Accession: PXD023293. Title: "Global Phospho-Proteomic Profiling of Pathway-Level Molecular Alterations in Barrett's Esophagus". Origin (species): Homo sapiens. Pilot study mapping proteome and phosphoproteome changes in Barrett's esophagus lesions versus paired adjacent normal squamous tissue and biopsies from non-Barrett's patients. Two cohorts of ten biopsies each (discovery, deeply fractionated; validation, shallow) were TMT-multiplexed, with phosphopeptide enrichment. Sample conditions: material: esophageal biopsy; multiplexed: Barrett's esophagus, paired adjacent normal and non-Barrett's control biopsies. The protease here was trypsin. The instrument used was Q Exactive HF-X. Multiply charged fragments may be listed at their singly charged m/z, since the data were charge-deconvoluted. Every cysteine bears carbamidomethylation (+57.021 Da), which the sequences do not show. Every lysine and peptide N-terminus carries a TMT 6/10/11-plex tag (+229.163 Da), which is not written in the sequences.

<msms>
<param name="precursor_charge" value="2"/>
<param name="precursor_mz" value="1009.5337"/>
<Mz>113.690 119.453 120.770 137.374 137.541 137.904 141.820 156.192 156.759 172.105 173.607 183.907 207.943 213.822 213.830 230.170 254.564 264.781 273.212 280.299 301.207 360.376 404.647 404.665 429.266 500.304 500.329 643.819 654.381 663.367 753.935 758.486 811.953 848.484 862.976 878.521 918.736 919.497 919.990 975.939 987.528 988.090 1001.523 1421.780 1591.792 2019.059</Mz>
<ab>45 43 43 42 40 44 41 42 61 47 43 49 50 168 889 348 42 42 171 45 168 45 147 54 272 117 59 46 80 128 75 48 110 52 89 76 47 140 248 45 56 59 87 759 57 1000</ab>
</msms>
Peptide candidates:
- AQAYQTGKDISTNY (confidence 60%)
Neutral mass: 2017.053 Da
Fragment matches:
whole tag	230.17
a1	273.21
b1	301.21
b2	429.27
b3	500.30
b4	663.37
b9	1421.78